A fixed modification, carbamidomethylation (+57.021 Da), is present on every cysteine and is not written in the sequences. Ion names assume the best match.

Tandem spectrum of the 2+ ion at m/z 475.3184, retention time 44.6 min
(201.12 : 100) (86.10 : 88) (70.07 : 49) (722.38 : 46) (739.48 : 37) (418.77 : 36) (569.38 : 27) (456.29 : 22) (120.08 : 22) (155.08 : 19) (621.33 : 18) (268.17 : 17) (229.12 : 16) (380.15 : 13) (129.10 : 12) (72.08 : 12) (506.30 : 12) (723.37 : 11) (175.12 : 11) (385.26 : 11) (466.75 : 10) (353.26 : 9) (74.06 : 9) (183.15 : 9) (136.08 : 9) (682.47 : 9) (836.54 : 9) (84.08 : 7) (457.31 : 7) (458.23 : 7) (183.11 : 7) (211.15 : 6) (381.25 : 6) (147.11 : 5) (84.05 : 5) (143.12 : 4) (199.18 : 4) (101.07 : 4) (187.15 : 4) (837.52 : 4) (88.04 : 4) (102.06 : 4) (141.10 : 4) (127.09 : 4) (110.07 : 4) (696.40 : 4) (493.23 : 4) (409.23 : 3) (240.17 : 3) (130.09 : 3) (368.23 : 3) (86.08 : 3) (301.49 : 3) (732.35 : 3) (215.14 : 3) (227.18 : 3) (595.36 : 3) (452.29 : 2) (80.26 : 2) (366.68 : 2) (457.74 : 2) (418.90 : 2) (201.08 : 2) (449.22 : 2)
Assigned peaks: y1 (175.12), y3 (385.26), y4 (456.29), y5 (569.38), y6 (682.47), y7 (739.48), y8 (836.54), y8^2 (418.77), b2 (211.15), b3 (268.17), b4 (381.25), y3-NH3 (368.23), a2 (183.15), a3 (240.17), a4 (353.26), internal PG-CO (127.09), internal PG (155.08), internal LL-CO (199.18), internal LL (227.18), internal PGLLA (452.29), imm(P) (70.07), imm(L/I) (86.10)
Candidate peptides:
1) LPGLLAPLR: very high, 99%
Modifications: none
Precursor mass error: +10.7 ppm
Bonds covered: 7 of 8
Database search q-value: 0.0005
Precursor neutral mass: 948.622 Da

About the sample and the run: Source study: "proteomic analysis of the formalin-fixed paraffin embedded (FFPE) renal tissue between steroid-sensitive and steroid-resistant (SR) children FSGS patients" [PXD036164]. Sampled organism(s): Homo sapiens. Experimental condition: material: kidney biopsy, formalin-fixed paraffin-embedded; clinical group: focal segmental glomerulosclerosis (children). The proteins were cleaved with trypsin. The peptide ions were fragmented by HCD; the mass spectrometer was Q Exactive HF.